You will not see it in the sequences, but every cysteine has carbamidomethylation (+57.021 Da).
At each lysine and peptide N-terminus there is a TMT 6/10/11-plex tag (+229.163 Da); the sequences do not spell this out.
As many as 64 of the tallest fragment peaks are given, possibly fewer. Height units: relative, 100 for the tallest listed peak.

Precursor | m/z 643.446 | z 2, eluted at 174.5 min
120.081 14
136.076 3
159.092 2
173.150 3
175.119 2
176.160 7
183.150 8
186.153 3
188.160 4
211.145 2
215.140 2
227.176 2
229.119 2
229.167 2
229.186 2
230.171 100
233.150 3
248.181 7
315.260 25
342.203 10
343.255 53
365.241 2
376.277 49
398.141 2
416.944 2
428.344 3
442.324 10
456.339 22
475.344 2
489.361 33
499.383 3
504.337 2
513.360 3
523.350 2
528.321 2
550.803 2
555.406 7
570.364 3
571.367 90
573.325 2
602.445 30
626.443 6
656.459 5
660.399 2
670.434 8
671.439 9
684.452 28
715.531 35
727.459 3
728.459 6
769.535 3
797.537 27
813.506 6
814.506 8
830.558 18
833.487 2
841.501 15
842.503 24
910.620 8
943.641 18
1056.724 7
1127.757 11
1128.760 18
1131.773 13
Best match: LIDLLIK
Estimated probability: 35%
Competing matches: ILDILLK (35%); LLDILLK (20%); ILDLIIK (5%)
Marked peaks (first sequence): internal-LL (227.176), internal-ID (229.119), cleaved tag (230.171), a1+ (315.260), internal-IDL (342.203), b1+ (343.255), y1+ (376.277), a2+ (428.344), b2+ (456.339), y2+ (489.361), b3+ (571.367), y3+ (602.445), a4+ (656.459), b4+ (684.452), y4+ (715.531), a5+ (769.535), b5+ (797.537), y5+ (830.558), b6+ (910.620), y6+ (943.641)

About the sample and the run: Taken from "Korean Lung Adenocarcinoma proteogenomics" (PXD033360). The sample derives from Homo sapiens. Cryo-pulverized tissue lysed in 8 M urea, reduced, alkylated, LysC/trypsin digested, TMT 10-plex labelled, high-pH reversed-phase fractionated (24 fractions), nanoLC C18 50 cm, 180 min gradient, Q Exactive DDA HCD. Conditions of this sample: material: lung tissue; clinical group: never-smoker lung adenocarcinoma without EGFR or ALK alteration; extract: tryptic peptides, high-pH reversed-phase fraction, global proteome; fraction: 6. Proteolytic enzyme: trypsin. Instrument: Q Exactive (fragmentation by HCD).